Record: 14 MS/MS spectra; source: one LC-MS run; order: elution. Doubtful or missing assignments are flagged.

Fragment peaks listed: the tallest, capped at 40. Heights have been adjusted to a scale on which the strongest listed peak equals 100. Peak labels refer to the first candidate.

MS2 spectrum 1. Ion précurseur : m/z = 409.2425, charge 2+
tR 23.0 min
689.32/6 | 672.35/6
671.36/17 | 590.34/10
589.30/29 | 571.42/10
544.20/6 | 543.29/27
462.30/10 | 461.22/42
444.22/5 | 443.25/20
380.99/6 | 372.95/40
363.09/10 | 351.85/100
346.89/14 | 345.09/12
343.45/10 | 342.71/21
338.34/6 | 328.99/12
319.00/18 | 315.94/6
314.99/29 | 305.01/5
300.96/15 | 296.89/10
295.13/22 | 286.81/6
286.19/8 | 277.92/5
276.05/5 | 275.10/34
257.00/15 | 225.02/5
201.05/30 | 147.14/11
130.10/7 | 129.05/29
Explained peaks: 351.85 -> y6 2+, 461.22 -> y4, 275.10 -> y2, 201.05 -> a2, 589.30 -> y5, 129.05 -> y1-H2O, 543.29 -> b5, 295.13 -> y5 2+, 443.25 -> y4-H2O, 671.36 -> b6, 147.14 -> y1, 462.30 -> y4 13C, 590.34 -> y5 13C, 544.20 -> b5 13C, 672.35 -> b6 13C
Candidate sequences:
1. DIKGEKK (95%)
Formula: C35H64N10O12 | Intensity explained: 58% | Neutral mass: 816.470 Da | Order not shown by the fragments: G4-E5

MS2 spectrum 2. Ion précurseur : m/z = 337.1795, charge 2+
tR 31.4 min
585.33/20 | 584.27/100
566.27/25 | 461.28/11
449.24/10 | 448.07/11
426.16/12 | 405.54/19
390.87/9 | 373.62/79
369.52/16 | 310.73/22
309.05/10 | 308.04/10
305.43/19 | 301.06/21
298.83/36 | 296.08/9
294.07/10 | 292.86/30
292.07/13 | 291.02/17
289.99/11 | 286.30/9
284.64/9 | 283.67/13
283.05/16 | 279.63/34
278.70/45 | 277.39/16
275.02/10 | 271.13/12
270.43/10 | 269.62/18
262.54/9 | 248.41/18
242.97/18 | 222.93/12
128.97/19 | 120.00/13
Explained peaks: 584.27 -> b6, 566.27 -> b6-H2O, 301.06 -> b3, 585.33 -> b6 13C, 283.05 -> b3-H2O
Candidate sequences:
1. DGKPSVA (60%)
2. SNVSPVA (10%)
Neutral mass: 672.344 Da

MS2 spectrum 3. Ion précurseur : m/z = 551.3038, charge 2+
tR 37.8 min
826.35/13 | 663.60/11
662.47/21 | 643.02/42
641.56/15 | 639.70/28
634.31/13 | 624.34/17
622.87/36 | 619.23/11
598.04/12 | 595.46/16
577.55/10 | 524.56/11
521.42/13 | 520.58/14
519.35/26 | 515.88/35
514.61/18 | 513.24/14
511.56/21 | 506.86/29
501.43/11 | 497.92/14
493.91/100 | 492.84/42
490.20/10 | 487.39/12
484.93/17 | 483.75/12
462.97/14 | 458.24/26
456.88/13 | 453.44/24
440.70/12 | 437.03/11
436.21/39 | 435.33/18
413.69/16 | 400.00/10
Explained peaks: 493.91 -> y11 2+
Candidate sequences:
1. DAGGAKRATAIA (40%)
2. DAGGAKRATALA (15%)
Neutral mass: 1100.593 Da

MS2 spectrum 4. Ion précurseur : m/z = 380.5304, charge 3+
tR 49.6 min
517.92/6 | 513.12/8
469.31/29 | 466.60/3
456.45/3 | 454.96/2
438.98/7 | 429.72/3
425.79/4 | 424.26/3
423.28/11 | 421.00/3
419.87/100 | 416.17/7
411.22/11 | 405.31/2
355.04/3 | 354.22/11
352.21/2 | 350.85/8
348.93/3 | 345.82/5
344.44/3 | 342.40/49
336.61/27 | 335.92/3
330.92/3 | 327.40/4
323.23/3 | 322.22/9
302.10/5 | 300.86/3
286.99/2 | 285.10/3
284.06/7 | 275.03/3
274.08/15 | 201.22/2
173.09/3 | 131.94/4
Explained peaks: 419.87 -> y6 2+, 342.40 -> y7 3+, 274.08 -> a2, 423.28 -> y3, 354.22 -> y5 2+, 411.22 -> y6-NH3 2+ or y6-H2O 2+, 322.22 -> y2, 302.10 -> b2, 424.26 -> y3 13C
Candidate sequences:
1. DWMRKTFR (95%)
Formula: C51H78N16O12S | Intensity explained: 56% | Protein: Carboxypeptidase Y (cpy1, O13849) | Neutral mass: 1138.569 Da | Order not shown by the fragments: R4-K5, F7-R8

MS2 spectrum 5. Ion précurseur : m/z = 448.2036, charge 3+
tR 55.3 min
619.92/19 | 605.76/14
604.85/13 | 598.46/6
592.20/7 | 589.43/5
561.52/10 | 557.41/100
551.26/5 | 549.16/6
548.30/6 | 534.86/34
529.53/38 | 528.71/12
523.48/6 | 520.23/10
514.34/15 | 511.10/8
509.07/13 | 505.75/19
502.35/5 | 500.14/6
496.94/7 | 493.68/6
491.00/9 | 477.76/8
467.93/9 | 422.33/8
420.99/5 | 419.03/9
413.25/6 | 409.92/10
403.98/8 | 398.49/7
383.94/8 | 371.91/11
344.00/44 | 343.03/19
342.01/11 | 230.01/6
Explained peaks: 557.41 -> y8 2+, 509.07 -> y7 2+, 383.94 -> y5 2+, 230.01 -> b2, 589.43 -> b9 2+
Candidate sequences:
1. DNPHIHYHYF (55%)
Neutral mass: 1341.589 Da

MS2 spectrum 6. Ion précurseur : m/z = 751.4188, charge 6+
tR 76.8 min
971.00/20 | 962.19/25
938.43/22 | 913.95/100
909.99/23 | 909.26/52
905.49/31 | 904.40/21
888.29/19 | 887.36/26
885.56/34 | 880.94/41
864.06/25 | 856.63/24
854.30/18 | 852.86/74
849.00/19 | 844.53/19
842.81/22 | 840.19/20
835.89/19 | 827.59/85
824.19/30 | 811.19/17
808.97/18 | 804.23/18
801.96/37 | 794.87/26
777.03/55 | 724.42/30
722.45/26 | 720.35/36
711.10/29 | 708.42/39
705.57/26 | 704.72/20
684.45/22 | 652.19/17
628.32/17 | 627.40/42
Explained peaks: nothing assigned
Candidate sequences: no confident match
Neutral mass: 4502.469 Da

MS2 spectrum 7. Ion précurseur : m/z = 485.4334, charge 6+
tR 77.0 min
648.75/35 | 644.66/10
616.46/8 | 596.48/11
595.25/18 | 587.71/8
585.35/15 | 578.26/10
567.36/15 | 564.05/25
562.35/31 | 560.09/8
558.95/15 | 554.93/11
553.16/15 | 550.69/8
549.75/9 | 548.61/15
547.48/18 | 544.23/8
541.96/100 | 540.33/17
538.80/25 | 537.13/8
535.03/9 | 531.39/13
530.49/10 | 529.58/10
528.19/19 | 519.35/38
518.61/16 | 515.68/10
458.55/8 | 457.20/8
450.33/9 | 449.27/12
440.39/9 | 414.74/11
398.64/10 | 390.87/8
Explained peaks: nothing assigned
Candidate sequences: none found
Neutral mass: 2906.557 Da

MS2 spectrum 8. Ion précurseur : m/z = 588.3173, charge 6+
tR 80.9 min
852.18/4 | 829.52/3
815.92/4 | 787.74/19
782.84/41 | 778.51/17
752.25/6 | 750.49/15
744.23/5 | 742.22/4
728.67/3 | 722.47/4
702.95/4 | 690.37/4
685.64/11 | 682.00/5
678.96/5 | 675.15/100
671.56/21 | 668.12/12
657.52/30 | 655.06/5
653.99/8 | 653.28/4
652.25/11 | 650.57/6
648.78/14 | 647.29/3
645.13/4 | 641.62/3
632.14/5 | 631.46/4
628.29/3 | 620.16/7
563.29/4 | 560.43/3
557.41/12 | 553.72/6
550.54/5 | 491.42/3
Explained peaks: nothing assigned
Candidate sequences: unassigned
Neutral mass: 3523.860 Da

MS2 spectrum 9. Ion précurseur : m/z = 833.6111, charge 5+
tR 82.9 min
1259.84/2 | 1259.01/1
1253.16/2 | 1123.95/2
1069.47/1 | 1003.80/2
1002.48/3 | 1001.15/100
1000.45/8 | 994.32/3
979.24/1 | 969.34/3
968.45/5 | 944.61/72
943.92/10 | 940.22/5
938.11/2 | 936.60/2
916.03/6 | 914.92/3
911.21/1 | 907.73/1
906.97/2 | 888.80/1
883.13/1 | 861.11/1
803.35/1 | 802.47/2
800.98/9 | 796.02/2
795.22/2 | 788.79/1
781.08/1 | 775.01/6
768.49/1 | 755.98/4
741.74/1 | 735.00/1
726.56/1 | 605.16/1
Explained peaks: nothing assigned
Candidate sequences: no peptide assigned
Neutral mass: 4163.019 Da

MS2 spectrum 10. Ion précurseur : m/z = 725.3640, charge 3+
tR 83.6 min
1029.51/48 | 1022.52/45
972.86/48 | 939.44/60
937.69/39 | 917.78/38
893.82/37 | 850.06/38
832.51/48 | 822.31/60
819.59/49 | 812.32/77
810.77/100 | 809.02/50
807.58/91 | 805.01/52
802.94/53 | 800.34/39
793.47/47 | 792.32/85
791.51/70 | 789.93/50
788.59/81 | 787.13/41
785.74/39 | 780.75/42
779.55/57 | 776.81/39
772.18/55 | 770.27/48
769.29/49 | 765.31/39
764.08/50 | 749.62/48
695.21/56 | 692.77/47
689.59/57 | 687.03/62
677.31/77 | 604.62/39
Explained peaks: 792.32 -> y7, 822.31 -> y14 2+, 939.44 -> y8, 793.47 -> y7 13C, 800.34 -> b14 2+
Candidate sequences:
1. DSVTKSKFDNLFGC[Carbamidomethyl]KESLV (75%)
Neutral mass: 2173.070 Da

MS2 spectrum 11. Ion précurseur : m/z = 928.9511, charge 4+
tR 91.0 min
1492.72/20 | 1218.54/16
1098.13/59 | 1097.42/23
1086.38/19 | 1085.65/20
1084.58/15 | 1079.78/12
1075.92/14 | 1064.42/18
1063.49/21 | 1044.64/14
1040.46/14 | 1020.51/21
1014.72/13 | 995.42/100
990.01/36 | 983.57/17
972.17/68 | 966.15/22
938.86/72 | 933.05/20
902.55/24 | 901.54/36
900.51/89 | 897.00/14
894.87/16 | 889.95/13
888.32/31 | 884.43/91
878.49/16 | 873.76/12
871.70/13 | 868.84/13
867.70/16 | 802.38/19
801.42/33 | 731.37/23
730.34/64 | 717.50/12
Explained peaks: 995.42 -> b29 3+, 884.43 -> b26 3+, 900.51 -> y9, 730.34 -> y7, 901.54 -> y9 13C, 801.42 -> y8, 731.37 -> y7 13C, 1097.42 -> b21 2+, 1063.49 -> y10, 1085.65 -> b32 3+, 802.38 -> y8 13C, 1218.54 -> b24 2+, 1040.46 -> b20 2+, 717.50 -> b14 2+
Candidate sequences:
1. DGNDFKFEPPTGAGLPSKGYDPGSNTYVAPSSVNVK (90%)
Formula: C165H246N42O56 | Intensity explained: 48% | Protein: Aconitate hydratase, mitochondrial (SPAC24C9.06c, O13966) | Neutral mass: 3711.775 Da | Order not shown by the fragments: D1-G14, L15-Y20, P22-S24, N25-T26, P30-S32, V33-K36

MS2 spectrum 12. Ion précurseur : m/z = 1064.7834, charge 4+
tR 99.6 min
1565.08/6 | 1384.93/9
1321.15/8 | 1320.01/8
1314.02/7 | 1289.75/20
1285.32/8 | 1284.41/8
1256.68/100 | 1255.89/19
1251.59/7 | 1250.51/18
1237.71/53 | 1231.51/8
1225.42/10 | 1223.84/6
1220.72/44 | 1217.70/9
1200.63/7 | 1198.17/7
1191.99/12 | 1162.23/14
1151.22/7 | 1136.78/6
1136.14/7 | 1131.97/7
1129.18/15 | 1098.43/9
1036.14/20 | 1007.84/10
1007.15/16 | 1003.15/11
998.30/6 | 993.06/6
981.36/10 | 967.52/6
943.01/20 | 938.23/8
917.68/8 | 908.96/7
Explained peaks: 1250.51 -> y24 2+, 993.06 -> b19 2+, 1136.78 -> y21 2+
Candidate sequences:
1. DELDKFSSPFSSSSSRGGLSHISSRNVSISVPTVLQDVFS (60%)
Neutral mass: 4255.104 Da

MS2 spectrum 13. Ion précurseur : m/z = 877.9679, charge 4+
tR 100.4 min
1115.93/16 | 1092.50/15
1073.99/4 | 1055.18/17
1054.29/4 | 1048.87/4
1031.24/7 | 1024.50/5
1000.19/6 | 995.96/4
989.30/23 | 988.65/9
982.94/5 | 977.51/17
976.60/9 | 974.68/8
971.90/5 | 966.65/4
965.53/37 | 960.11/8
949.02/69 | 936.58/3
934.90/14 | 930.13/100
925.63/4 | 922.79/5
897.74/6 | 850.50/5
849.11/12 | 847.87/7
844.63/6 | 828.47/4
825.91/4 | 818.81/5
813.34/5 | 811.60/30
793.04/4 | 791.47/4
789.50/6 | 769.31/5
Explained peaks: nothing assigned
Candidate sequences: unassigned
Neutral mass: 3507.842 Da

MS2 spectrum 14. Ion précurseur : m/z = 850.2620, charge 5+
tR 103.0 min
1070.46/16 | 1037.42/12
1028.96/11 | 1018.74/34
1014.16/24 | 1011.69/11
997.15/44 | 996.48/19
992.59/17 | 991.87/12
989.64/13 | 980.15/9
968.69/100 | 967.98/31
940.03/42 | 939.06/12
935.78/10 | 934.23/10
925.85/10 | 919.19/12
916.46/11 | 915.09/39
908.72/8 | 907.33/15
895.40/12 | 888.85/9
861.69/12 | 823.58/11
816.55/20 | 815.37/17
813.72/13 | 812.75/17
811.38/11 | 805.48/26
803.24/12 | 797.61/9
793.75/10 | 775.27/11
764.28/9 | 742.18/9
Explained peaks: nothing assigned
Candidate sequences: no peptide assigned
Neutral mass: 4246.274 Da

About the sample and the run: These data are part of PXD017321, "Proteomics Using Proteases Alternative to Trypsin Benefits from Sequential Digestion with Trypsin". The sample is from Schizosaccharomyces pombe OY26. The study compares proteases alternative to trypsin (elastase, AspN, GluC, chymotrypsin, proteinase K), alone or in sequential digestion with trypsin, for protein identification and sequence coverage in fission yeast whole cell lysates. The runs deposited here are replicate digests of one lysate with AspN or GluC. The protease here was Asp-N. Data were collected with CID fragmentation on LTQ Orbitrap Elite. MS2 resolution: low (0.5 m/z tolerance).